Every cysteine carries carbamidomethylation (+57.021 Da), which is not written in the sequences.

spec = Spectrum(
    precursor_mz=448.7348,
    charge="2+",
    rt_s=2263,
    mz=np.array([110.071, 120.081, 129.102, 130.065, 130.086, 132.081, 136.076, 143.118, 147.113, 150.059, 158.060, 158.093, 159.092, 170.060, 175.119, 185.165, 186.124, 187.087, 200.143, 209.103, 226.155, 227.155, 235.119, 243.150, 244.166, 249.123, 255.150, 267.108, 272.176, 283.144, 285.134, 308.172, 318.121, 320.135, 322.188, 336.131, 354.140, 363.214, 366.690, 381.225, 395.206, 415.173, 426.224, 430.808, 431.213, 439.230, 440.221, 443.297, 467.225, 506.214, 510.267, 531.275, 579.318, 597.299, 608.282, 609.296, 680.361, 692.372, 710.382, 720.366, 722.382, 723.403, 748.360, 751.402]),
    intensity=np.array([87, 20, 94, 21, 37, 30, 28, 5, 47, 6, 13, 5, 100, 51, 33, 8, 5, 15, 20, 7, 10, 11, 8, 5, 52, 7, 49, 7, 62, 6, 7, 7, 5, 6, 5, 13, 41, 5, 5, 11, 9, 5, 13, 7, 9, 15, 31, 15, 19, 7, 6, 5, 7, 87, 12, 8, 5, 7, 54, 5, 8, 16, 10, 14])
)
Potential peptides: {"WLSEHPK": "confident"}
Precursor mass error: -0.2 ppm
Protein: Uncharacterized protein (GQ588_03740, A0A857DEW3)
Protein's organism: Dehalobacter restrictus
Measured neutral mass: 895.455 Da
Stretches of unproven order: none
Fragment annotation:
mz,ion
110.071,imm H
129.102,y1-18
130.086,y1-17
147.113,y1
159.092,imm W
226.155,y2-18
235.119,internal HP
244.166,y2
267.108,internal EH
272.176,a2
336.131,internal SEH-18
354.140,internal SEH
363.214,y3-18
381.225,y3
440.221,parent-17^2+
467.225,internal LSEH
510.267,y4
597.299,y5
692.372,y6-18
710.382,y6

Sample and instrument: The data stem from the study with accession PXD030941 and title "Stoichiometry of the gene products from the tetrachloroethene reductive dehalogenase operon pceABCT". The origin of the sample is Dehalobacter restrictus. Cell-free extracts and soluble and membrane fractions from cultures grown on H2 with tetrachloroethene were analysed by discovery shotgun proteomics. These runs guided peptide selection for a targeted, heavy-peptide quantification. The peptides result from digestion with trypsin. The spectra come from Orbitrap Exploris 480, and fragmentation was by HCD.